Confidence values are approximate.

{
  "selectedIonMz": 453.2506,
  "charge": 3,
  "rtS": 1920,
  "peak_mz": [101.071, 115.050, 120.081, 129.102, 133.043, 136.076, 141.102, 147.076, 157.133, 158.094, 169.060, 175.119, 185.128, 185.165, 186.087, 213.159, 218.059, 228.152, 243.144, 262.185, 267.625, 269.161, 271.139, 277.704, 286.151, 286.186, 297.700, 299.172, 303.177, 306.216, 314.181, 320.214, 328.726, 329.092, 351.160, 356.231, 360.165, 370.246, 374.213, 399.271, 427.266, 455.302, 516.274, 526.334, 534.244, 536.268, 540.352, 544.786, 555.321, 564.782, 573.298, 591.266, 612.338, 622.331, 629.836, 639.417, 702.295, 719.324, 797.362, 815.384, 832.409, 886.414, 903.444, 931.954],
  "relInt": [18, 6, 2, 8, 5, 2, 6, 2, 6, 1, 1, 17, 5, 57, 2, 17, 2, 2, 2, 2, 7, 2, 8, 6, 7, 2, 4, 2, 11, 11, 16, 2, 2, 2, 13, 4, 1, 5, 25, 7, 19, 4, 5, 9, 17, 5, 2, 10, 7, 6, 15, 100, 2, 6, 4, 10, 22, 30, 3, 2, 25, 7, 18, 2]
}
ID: VLK(+114.04)ALQGC(+57.02)AQR - very strong
Modifications: a diglycine remnant of ubiquitin on K3 and carbamidomethylation on C8
Monoisotopic mass: 1356.7296 Da
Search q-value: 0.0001
Protein match: E3 ubiquitin-protein ligase MIB2 (Mib2, Q8R516)
Position in protein: 798-808
Observed mass: 1356.730 Da
Matched peaks: 101.071 -> imm Q | 133.043 -> imm C(cam) | 157.133 -> AL-CO internal | 158.094 -> y(1)-NH3 | 175.119 -> y(1) | 185.128 -> AL internal | 185.165 -> a(2) | 186.087 -> QG internal | 213.159 -> b(2) | 218.059 -> GC(+57.02) internal | 228.152 -> b(3)^2 | 267.625 -> y(4)^2 | 286.151 -> y(2)-NH3 | 286.186 -> K(+114.04)A-CO internal | 299.172 -> LQG internal | 303.177 -> y(2) | 314.181 -> K(+114.04)A internal | 320.214 -> b(5)^2 | 356.231 -> LK(+114.04) internal | 360.165 -> y(6)^2 | 374.213 -> y(3) | 427.266 -> LK(+114.04)A internal | 455.302 -> b(3) | 526.334 -> b(4) | 534.244 -> y(4) | 540.352 -> LK(+114.04)AL internal | 555.321 -> K(+114.04)ALQ internal | 564.782 -> y(9)-NH3^2 | 573.298 -> y(9)^2 | 591.266 -> y(5) | 629.836 -> y(10)^2 | 639.417 -> b(5) | 702.295 -> y(6)-NH3 | 719.324 -> y(6) | 815.384 -> y(7)-NH3 | 832.409 -> y(7) | 886.414 -> y(8)-NH3 | 903.444 -> y(8)

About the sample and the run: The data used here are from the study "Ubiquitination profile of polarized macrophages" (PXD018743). The sample was prepared from Mus musculus. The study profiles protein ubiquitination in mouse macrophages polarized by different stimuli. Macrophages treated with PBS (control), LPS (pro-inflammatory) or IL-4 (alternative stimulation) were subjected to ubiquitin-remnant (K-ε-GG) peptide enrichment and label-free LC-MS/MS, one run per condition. Experimental condition: material: macrophages; treatment: vehicle (PBS); extract: K-ε-GG ubiquitin remnant peptide enrichment. Protease used: trypsin. Instrument: Q Exactive (fragmentation by HCD).